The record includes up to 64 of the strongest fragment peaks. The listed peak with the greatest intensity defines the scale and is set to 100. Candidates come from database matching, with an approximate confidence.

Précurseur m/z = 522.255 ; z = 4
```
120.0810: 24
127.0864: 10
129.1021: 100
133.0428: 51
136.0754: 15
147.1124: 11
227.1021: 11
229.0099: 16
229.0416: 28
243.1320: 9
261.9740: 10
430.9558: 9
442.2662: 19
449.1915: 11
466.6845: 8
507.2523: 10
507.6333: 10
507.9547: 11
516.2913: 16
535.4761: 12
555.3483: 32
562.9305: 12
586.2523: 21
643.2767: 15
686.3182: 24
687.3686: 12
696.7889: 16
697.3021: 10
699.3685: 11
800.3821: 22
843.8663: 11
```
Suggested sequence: KEALIC[+57.0215]PTC[+57.0215]NVTIHNRC[+57.0215] (0.90)
Calculated monoisotopic mass: 2084.9918 Da; Intensity explained: 33%; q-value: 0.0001; Protein: Rho guanine nucleotide exchange factor 2 (ARHGEF2, Q92974); Measured neutral mass: 2084.991 Da; Order not fixed by the main ion series: K1-L4, P7-C9, N10-V11, T12-I13, N15-C17
What each peak is:
m/z 449.1915: y3+
m/z 586.2523: y4+
m/z 800.3821: y6+
m/z 507.2523: y8++
m/z 686.3182: y11++
m/z 442.2662: b4+
m/z 555.3483: b5+
m/z 133.0428: Imm-C(cam)

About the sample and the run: The sample derives from Homo sapiens. Protein cleavage by Lys-N. The instrument was Orbitrap Eclipse, and the fragmentation method was HCD.